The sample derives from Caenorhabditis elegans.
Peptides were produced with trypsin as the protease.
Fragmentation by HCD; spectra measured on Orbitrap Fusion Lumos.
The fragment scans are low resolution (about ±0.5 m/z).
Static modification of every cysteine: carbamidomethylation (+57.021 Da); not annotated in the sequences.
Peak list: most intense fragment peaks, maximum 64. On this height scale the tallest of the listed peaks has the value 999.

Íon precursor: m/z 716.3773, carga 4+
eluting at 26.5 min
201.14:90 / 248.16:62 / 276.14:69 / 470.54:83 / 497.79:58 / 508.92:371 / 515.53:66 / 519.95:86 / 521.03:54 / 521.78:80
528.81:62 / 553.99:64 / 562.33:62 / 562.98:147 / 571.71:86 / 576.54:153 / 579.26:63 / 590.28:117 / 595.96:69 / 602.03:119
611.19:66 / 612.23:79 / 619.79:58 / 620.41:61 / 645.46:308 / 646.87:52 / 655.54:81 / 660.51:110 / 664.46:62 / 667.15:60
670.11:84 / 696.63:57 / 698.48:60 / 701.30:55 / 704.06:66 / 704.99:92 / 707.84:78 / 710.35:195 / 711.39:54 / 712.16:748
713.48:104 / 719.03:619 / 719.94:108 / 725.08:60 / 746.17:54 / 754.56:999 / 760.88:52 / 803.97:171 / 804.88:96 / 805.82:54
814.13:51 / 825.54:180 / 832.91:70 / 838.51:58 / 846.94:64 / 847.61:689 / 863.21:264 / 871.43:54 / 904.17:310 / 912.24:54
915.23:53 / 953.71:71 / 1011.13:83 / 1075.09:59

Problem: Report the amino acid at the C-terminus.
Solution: Arginine [R].

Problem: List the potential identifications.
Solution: {"QFISHTKDVLSVAFSADNRQIVSGSR": "very high"}

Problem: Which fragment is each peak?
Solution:
508.92 → y9++
602.03 → y11++
645.46 → y12++
719.03 → y13++
754.56 → y14++
803.97 → y15++
847.61 → y16++
904.17 → y17++
953.71 → y18++
1011.13 → y19++
1075.09 → y20++
863.21 → y24+++
276.14 → b2
528.81 → b9++
704.99 → b13-H2O++
248.16 → a2
825.54 → y23+++ or b7-NH3
712.16 → p-H2O++++

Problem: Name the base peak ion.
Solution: Identity of m/z 754.56: y14++ - the last 14 residues (AFSADNRQIVSGSR), charge 2+.

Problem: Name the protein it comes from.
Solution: Small ribosomal subunit protein RACK1 (rack-1, Q21215), residues 106 to 131.